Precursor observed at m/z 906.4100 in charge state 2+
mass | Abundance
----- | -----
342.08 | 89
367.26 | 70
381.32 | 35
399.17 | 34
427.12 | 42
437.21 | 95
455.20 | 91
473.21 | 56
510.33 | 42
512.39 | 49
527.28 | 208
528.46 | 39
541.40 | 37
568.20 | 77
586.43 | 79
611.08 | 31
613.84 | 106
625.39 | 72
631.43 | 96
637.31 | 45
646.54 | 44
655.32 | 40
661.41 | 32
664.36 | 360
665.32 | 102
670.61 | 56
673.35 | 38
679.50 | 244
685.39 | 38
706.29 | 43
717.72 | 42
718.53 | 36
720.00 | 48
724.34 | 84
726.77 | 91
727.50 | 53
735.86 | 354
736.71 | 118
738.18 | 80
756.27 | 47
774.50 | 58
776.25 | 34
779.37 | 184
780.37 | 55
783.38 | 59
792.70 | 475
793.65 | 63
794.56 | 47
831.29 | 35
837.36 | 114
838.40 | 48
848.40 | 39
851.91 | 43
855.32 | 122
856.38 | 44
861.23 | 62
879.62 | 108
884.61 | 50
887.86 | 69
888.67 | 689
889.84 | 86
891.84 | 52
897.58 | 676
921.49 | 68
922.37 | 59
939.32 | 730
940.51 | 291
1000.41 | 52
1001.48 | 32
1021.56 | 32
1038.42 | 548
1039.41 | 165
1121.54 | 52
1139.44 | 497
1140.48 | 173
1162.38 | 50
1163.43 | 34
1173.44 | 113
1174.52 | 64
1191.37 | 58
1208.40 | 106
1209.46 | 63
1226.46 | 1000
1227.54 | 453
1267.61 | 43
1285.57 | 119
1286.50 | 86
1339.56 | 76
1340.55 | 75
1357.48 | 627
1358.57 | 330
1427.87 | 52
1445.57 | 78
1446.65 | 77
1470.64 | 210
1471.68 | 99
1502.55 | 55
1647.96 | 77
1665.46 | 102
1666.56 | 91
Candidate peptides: {"EVIIMSTVC[+57.0215]DHC[+57.0215]GYK": "99%"}
Molecular formula: C76H122N20O25S3
Precursor error: +0.1 ppm
Share of listed intensity explained: 69%
Bonds covered: 12 of 14
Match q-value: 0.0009
Residues the ladder does not order: E1-V2, Y14-K15
Interpreted peaks:
b3: 342.08
y3: 367.26
b4-H2O: 437.21
b4: 455.20
y4: 527.28
y4 iso1: 528.46
b5: 586.43
y10++: 613.84
b6-H2O: 655.32
y5: 664.36
y5 iso1: 665.32
b6: 673.35
y11++: 679.50
y12-H2O++: 726.77
y12++: 735.86
b7: 774.50
y6: 779.37
y6 iso1: 780.37
y13++: 792.70
precursor-H2O++: 897.58
y7: 939.32
y7 iso1: 940.51
y8: 1038.42
y8 iso1: 1039.41
y9-H2O: 1121.54
y9: 1139.44
y9 iso1: 1140.48
y10-H2O: 1208.40
y10: 1226.46
y10 iso1: 1227.54
b11-H2O: 1267.61
b11: 1285.57
b11 iso1: 1286.50
y11-H2O: 1339.56
y11: 1357.48
y11 iso1: 1358.57
b12: 1445.57
b12 iso1: 1446.65
y12: 1470.64
y12 iso1: 1471.68
b13: 1502.55

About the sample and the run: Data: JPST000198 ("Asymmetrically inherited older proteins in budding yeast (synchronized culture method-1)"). This one is from Saccharomyces cerevisiae. The sample: material: mother cells; treatment: alpha-factor synchronization; time: one cell cycle after G1 release; fraction: fraction 8. enzyme=trypsin. For these measurements the instrument was LTQ Orbitrap. Fragment m/z values are accurate only to about 0.5.